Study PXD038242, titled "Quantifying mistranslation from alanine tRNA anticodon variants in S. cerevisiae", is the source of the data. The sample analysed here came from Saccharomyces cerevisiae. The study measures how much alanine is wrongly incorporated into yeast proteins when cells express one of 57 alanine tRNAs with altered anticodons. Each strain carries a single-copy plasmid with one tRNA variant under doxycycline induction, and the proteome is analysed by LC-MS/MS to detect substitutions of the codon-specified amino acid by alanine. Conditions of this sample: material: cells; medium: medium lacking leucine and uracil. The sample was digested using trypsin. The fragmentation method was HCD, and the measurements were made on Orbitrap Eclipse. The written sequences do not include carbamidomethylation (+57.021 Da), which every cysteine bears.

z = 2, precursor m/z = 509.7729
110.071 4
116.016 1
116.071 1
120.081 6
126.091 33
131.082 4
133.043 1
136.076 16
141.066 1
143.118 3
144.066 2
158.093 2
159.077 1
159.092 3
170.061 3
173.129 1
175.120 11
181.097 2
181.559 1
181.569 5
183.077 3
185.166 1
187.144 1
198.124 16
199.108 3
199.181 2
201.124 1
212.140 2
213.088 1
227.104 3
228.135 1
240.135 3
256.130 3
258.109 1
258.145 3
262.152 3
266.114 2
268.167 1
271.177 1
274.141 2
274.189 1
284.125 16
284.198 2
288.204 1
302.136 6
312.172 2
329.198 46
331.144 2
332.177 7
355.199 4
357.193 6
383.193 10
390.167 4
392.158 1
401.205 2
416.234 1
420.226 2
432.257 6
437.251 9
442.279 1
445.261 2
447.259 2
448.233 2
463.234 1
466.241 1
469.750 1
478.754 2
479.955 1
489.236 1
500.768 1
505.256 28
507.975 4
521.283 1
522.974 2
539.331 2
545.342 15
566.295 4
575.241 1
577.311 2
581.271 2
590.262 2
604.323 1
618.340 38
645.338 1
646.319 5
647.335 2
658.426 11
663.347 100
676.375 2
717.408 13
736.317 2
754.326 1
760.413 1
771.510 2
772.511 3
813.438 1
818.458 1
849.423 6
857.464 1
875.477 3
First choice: [Acetyl]-TGTVIGCLR
ID confidence: high, 90%
Theoretical neutral mass: 1017.5277 Da | Bond coverage: 8 of 8 | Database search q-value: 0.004 | Source protein: Putative tyrosine-protein phosphatase OCA1 (OCA1, P50946) | Position in protein: 175-183 | Taxon: Saccharomyces cerevisiae
Fragment matches:
- a(1), 116.071
- immonium C(cam), 133.043
- b(1), 144.066
- y(1)-NH3, 158.093
- y(1), 175.120
- b(2)-H2O, 183.077
- GTV-H2O internal, 240.135
- GTV internal, 258.145
- y(2)-NH3, 271.177
- a(3), 274.141
- b(3)-H2O, 284.125
- y(2), 288.204
- b(3), 302.136
- IGC internal, 331.144
- b(4)-H2O, 383.193
- b(4), 401.205
- y(3), 448.233
- precursor-H2O²⁺, 500.768
- y(4), 505.256
- y(5), 618.340
- y(6), 717.408
- y(7), 818.458
- y(8)-H2O, 857.464
- y(8), 875.477